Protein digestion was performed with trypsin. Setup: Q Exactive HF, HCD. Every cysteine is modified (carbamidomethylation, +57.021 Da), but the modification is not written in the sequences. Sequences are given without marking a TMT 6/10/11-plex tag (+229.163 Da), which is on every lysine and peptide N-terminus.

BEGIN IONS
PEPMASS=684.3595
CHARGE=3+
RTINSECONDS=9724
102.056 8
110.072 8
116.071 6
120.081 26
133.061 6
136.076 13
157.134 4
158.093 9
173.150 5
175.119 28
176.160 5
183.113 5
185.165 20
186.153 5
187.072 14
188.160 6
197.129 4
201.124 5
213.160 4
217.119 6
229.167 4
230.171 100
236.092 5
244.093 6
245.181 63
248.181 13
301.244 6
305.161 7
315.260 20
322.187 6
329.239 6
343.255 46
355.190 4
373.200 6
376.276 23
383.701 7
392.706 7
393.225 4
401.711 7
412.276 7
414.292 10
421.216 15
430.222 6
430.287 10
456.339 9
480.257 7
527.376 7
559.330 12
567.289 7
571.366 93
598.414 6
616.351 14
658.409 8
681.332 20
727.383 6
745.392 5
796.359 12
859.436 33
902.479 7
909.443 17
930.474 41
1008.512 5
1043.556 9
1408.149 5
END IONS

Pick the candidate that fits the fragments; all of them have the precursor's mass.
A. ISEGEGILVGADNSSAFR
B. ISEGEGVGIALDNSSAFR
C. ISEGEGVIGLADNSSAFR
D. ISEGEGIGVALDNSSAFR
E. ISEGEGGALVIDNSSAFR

E fits best. Matched b and y ions by option: 12 for A, 13 for B, 12 for C, 13 for D and 17 for E.

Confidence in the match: 99%
Ions assigned: 102.06 (Imm-E), 120.08 (Imm-F), 158.09 (y1-NH3+), 175.12 (y1+), 230.17 (cleaved tag), 244.09 (internal GEG), 305.16 (y2-NH3+), 315.26 (a1+), 322.19 (y2+), 343.26 (b1+), 393.23 (y3+), 412.28 (b2-H2O+), 430.29 (b2+), 480.26 (y4+), 559.33 (b3+), 567.29 (y5+), 616.35 (b4+), 681.33 (y6+), 727.38 (b5-H2O+), 745.39 (b5+), 796.36 (y7+), 859.44 (b7+), 902.48 (a8+), 909.44 (y8+), 930.47 (b8+), 1008.51 (y9+), 1043.56 (b9+)